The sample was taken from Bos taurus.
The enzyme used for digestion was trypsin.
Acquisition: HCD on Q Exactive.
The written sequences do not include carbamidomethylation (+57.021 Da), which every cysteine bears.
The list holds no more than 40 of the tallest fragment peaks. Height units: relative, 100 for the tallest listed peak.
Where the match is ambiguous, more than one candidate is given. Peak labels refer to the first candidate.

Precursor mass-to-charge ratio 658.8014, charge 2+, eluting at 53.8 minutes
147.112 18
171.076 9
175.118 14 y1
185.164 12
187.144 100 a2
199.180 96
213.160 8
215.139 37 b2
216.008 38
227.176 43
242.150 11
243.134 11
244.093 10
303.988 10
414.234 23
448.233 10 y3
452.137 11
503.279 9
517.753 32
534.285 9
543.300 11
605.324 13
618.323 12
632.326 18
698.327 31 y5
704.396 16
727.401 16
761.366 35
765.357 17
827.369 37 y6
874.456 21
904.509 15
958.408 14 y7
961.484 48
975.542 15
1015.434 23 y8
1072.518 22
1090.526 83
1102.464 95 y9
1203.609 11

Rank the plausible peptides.
TLSGMESYCIR (99%)
Looks chimeric with: VLQATVVAVGSGSK (2+), giving y1 147.112, b2 213.160, y6 534.285, y7 605.324, y8 704.396, y10 904.509, y11 975.542